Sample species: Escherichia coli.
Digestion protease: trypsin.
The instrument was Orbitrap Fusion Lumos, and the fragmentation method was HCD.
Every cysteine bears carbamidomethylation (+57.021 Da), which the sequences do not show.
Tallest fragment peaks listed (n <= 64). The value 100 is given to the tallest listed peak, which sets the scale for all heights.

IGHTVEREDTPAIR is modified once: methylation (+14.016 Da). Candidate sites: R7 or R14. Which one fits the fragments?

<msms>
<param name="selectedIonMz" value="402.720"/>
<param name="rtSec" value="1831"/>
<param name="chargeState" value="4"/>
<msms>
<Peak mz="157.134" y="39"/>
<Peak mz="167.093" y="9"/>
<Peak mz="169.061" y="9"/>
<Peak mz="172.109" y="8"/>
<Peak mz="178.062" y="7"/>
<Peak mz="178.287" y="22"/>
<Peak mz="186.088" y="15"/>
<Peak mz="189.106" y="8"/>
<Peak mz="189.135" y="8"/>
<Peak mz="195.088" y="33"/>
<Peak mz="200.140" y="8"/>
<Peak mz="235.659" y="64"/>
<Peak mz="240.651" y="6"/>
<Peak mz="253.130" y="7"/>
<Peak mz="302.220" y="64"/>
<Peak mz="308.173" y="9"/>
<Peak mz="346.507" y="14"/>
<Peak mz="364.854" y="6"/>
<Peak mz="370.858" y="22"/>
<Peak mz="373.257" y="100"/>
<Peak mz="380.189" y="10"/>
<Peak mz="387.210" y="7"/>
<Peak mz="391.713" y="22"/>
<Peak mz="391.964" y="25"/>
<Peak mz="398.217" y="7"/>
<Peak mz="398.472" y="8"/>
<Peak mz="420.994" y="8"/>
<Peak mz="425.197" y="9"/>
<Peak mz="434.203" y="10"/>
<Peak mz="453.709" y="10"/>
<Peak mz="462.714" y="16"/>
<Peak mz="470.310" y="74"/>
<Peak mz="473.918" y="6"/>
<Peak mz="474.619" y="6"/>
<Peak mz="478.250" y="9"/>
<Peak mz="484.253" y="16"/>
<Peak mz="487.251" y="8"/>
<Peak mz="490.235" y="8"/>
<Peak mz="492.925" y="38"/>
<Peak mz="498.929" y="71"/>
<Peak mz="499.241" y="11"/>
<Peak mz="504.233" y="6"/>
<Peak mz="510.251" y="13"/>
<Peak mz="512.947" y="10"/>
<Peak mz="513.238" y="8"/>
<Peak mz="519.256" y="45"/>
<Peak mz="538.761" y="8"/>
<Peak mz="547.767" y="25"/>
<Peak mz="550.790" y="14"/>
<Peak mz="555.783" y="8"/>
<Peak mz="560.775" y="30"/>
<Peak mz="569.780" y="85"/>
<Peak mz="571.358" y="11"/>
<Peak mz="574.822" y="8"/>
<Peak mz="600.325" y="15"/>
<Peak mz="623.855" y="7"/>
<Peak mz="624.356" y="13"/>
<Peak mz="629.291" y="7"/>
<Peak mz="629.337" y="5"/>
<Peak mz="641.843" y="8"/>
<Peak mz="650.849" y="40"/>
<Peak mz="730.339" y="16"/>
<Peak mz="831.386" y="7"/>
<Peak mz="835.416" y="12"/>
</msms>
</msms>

Putting the modification on R14 matches y3 at 373.257, y4 at 470.310 and b10++ at 569.780; putting it on R7 does not. R14 bears the modification, and the peptide is IGHTVEREDTPAIR[Methyl].

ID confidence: 90%
Fragment ions:
189.14	y1
302.22	y2
373.26	y3
470.31	y4
235.66	y4++
571.36	y5
550.79	y9++
600.33	y10++
650.85	y11++
498.93	y13+++
308.17	b3
519.26	b9++
346.51	b9+++
569.78	b10++
380.19	b10+++
473.92	b13+++
172.11	y1-NH3
641.84	y11-H2O++
510.25	b9-H2O++
560.78	b10-H2O++
398.22	prec-H2O++++
167.09	internal GH-CO
195.09	internal GH